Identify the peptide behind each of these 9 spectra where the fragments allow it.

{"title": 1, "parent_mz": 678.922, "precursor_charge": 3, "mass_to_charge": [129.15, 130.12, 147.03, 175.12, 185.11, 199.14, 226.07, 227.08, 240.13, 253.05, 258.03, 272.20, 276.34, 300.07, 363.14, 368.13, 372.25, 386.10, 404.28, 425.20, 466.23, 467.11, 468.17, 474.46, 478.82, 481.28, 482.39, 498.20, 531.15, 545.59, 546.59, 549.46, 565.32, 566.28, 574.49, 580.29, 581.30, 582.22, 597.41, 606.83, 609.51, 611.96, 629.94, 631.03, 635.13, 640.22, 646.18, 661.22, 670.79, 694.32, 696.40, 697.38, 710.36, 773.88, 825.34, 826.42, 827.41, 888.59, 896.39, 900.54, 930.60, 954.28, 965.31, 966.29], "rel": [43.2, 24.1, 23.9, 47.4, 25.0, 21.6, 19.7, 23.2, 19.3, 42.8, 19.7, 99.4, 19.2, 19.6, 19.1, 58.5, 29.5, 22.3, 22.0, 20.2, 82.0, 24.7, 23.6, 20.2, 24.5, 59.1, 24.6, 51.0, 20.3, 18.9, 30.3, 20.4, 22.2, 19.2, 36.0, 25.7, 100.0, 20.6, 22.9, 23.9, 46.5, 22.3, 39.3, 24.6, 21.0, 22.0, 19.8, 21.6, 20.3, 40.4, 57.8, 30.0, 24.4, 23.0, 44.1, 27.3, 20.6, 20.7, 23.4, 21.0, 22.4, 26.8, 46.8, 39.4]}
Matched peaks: 581.30 -> y5 | 272.20 -> y2 | 466.23 -> y4 | 481.28 -> b4 | 368.13 -> b3 | 696.40 -> y6 | 175.12 -> y1 | 825.34 -> b7 | 253.05 -> b2 | 697.38 -> y6+i | 826.42 -> b7+i | 467.11 -> y4+i | 482.39 -> b4+i | 710.36 -> b6 | 896.39 -> y8-H3PO4 | 661.22 -> b11-H2O(2+) | 900.54 -> y16-H3PO4(2+) | 582.22 -> y5+i
What it could be:
1) HDDLQTDESS(+79.97)MDDGHPR	75%
2) HDDLQTDES(+79.97)SMDDGHPR	20%
Organism: Mus musculus

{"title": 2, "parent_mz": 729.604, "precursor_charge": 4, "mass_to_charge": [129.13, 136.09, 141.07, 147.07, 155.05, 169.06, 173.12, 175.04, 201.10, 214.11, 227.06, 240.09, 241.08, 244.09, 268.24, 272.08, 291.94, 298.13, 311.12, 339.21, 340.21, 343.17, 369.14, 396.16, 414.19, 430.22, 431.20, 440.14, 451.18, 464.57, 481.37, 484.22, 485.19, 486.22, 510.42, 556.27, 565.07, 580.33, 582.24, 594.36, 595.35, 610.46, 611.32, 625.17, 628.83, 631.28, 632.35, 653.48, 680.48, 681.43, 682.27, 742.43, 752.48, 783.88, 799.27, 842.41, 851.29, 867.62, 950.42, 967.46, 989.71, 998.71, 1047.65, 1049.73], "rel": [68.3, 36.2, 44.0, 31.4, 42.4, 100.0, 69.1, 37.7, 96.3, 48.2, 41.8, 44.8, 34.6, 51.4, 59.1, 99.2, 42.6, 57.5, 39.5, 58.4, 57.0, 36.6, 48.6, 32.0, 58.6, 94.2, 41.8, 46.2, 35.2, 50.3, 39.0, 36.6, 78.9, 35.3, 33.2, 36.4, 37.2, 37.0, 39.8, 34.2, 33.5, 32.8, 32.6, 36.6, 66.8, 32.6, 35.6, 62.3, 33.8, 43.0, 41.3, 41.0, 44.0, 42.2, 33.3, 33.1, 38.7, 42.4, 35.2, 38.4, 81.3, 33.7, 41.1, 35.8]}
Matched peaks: none made
What it could be: none found

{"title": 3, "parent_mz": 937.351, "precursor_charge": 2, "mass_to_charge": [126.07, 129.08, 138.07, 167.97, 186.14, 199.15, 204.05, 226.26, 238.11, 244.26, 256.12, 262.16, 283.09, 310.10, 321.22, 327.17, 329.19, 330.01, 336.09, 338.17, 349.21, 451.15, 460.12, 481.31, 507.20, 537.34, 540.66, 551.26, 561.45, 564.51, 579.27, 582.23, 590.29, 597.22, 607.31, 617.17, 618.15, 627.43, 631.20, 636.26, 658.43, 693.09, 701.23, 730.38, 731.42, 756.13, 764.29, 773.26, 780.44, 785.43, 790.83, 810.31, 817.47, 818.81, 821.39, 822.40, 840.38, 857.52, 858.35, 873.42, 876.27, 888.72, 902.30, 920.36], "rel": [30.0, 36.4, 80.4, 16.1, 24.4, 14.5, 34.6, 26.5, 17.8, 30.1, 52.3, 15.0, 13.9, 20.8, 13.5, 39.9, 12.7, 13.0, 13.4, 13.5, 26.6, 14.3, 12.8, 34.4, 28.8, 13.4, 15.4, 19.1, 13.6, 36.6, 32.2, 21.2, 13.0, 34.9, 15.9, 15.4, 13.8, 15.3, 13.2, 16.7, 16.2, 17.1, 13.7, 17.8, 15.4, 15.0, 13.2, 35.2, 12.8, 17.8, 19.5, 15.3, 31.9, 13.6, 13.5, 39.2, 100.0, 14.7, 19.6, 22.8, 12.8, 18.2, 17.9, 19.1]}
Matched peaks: none made
What it could be: no peptide assigned

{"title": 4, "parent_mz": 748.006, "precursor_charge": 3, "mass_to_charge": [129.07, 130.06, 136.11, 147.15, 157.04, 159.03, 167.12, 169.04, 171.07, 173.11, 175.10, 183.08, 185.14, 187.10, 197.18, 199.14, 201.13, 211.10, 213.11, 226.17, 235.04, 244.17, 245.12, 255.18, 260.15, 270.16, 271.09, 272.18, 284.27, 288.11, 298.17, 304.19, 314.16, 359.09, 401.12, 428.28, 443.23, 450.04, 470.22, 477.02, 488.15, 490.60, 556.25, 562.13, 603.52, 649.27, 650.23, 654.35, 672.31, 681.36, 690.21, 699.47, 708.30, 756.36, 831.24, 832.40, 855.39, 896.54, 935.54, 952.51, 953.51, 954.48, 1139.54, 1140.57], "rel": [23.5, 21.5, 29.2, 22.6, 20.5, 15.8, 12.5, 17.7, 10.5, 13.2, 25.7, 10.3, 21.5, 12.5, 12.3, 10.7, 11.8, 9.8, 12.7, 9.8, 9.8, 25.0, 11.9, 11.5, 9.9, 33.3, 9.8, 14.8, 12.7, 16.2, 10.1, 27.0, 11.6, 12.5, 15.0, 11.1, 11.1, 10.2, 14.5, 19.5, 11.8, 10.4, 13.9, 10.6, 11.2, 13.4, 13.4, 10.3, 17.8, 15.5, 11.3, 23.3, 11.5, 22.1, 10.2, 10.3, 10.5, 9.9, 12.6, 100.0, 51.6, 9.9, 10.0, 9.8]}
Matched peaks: none made
What it could be: not identified

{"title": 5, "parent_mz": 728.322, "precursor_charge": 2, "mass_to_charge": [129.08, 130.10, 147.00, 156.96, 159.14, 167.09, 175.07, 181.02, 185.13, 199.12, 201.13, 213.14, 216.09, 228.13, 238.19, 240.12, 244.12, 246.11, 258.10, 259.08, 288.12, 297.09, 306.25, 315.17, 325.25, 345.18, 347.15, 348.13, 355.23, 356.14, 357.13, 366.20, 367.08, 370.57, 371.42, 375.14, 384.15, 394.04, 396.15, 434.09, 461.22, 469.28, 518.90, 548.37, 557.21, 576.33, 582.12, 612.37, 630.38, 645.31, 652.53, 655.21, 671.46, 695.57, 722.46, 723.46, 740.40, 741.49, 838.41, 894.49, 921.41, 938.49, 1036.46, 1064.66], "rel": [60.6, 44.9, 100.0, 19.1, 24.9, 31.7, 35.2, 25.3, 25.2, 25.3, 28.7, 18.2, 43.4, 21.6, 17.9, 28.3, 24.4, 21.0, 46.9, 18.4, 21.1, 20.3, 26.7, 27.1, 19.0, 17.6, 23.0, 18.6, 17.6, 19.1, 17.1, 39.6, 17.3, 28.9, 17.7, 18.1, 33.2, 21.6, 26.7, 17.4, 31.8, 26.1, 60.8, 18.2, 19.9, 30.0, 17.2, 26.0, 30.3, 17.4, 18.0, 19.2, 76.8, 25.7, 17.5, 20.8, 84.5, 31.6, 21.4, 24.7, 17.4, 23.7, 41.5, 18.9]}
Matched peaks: 147.00 -> y1 or a2 | 740.40 -> y7-H3PO4 | 671.46 -> y6 | 518.90 -> y9(2+) | 129.08 -> y1-H2O | 258.10 -> b3-H2O | 1036.46 -> y9 | 175.07 -> b2 | 461.22 -> y4 | 741.49 -> y7-H3PO4+i | 315.17 -> b4-H2O | 938.49 -> y9-H3PO4 | 347.15 -> y3 | 838.41 -> y7 | 156.96 -> b2-H2O | 921.41 -> y8-H2O
What it could be:
1) SSTGSPTS(+79.97)PINAEK	98%
Organism: Mus musculus

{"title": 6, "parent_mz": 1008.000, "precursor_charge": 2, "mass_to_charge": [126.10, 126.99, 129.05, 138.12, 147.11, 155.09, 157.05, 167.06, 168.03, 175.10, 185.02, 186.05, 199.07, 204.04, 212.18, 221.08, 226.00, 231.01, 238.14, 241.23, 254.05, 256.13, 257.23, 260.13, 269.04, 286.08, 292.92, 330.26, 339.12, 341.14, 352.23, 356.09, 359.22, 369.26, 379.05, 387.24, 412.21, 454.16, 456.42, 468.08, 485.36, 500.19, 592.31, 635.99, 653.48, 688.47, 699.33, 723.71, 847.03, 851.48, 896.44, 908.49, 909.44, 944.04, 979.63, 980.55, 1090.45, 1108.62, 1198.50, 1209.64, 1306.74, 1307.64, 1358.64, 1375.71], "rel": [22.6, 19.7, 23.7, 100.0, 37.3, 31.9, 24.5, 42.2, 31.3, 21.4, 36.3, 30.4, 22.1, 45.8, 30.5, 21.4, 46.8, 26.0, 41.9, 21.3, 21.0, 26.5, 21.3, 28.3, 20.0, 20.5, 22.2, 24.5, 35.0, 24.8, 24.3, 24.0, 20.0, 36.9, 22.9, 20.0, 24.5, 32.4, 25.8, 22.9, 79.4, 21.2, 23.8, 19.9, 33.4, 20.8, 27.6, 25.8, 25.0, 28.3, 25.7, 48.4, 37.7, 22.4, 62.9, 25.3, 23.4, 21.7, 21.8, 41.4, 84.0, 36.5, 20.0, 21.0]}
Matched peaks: 1306.74 -> y12 | 485.36 -> y4 | 979.63 -> y9 or y19(2+) | 908.49 -> y8 | 226.00 -> b3 | 1209.64 -> y11 | 147.11 -> y1 | 1307.64 -> y12+i | 851.48 -> y7 | 260.13 -> y2 | 356.09 -> a5 | 129.05 -> b2 | 944.04 -> y18(2+) | 1108.62 -> y10 | 1375.71 -> y13-H3PO4 | 688.47 -> y13-H3PO4(2+)
What it could be:
1) GAPSASAS(+79.97)PTEAGPLRPQIK	95%
Organism: Mus musculus

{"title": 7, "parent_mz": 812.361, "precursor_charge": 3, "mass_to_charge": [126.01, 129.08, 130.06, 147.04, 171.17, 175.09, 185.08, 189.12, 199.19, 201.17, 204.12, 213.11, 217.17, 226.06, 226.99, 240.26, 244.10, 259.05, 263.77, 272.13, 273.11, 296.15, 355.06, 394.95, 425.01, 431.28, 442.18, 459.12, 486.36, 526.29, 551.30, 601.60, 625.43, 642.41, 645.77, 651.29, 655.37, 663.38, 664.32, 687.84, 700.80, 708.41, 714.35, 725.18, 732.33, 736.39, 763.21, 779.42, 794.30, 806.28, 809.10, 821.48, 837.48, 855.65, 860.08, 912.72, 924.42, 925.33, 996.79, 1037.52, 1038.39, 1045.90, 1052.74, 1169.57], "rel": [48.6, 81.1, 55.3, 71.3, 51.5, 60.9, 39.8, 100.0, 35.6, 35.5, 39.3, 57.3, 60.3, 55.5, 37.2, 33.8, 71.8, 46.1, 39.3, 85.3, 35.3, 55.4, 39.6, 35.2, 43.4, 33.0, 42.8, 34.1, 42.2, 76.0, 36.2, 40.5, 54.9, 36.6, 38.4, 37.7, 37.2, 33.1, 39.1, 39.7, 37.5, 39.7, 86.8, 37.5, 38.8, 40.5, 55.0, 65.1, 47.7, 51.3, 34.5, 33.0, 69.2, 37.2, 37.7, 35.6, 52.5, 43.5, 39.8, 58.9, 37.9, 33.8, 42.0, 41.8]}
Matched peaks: 189.12 -> a2 | 129.08 -> y1-H2O | 244.10 -> y2 | 147.04 -> y1 | 217.17 -> b2 | 924.42 -> y8-H3PO4 | 806.28 -> y6 | 442.18 -> y4-H3PO4 | 486.36 -> b9(2+) | 1045.90 -> y18(2+)
What it could be:
1) SEQTSSTHIESILSEHEES(+79.97)PK	98%
Organism: Mus musculus

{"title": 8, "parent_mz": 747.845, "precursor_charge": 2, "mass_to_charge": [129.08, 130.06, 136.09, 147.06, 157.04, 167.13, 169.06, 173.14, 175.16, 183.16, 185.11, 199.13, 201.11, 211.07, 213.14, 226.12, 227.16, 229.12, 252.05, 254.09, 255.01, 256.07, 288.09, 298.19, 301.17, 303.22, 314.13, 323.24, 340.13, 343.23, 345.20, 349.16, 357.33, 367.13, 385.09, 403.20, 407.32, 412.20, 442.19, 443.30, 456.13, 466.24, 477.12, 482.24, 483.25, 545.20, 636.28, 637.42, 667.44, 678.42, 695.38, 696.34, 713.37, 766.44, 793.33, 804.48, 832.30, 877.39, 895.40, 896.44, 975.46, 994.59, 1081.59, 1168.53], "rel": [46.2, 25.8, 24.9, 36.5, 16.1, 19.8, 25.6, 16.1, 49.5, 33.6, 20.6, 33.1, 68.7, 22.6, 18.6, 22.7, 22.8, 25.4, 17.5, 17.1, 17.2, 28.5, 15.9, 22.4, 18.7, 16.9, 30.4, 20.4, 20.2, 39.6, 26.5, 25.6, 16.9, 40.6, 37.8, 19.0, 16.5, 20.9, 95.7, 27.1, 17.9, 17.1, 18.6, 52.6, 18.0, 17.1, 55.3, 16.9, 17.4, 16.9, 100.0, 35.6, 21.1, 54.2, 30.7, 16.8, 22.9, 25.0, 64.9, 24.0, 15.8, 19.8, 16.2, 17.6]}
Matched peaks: 695.38 -> y7-H3PO4 | 201.11 -> a2 | 895.40 -> y9-H3PO4 | 766.44 -> y8-H3PO4 | 175.16 -> y1 | 343.23 -> y3 | 385.09 -> b4-H2O | 696.34 -> y6 | 793.33 -> y7 | 229.12 -> b2 | 896.44 -> y9-H3PO4+i | 211.07 -> b2-H2O | 298.19 -> b3-H2O | 412.20 -> y4-H3PO4 | 994.59 -> y10-H3PO4 | 403.20 -> b4 | 1168.53 -> y12-H3PO4 | 1081.59 -> y11-H3PO4 | 157.04 -> y1-H2O | 288.09 -> a3 | 975.46 -> y9-H2O
What it could be:
1) EVSSVEAPSVS(+79.97)PAR	98%
Organism: Mus musculus

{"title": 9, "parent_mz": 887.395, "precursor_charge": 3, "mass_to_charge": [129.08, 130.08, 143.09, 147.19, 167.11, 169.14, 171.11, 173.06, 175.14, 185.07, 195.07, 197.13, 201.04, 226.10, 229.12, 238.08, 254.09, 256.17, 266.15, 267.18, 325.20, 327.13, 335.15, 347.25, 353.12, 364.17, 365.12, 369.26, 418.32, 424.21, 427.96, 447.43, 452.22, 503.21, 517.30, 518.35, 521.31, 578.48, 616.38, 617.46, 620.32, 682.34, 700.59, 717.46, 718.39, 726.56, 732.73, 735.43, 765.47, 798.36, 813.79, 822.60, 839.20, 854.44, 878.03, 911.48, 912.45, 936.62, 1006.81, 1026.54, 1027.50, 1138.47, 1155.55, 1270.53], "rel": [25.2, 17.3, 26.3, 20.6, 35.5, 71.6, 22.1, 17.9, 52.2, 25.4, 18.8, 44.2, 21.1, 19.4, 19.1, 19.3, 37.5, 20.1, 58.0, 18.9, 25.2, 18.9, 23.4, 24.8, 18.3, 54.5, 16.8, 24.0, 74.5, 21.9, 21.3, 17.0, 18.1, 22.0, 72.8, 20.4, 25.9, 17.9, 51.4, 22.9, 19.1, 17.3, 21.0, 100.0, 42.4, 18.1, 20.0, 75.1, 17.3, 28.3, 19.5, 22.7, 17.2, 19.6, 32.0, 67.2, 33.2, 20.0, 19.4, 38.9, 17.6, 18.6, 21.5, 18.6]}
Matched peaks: 717.46 -> y7 | 418.32 -> y4 | 517.30 -> y5 | 911.48 -> y9 | 175.14 -> y1 | 616.38 -> y6 | 1026.54 -> y10 | 912.45 -> y9+i | 878.03 -> y16-H2O(2+) | 143.09 -> a2 | 347.25 -> y3 | 617.46 -> y6+i | 822.60 -> y15(2+) | 171.11 -> b2 | 1155.55 -> y11 | 427.96 -> y8(2+) | 700.59 -> y13(2+) | 518.35 -> y5+i | 936.62 -> y17(2+) | 854.44 -> y8 | 229.12 -> y2-NH3 | 620.32 -> b7-H3PO4 | 1138.47 -> y21-H2O(2+) or y11-NH3 | 1270.53 -> y12 | 578.48 -> y11(2+) | 1027.50 -> y10+i | 765.47 -> y21(3+)
What it could be:
1) AVPVS(+79.97)PSAVEEDEDEDGHTVVATAR	85%
2) AVPVSPS(+79.97)AVEEDEDEDGHTVVATAR	15%
Organism: Mus musculus

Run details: The sample material stems from Mus musculus. Instrument: Orbitrap Fusion Lumos. Fragment m/z values are accurate only to about 0.5.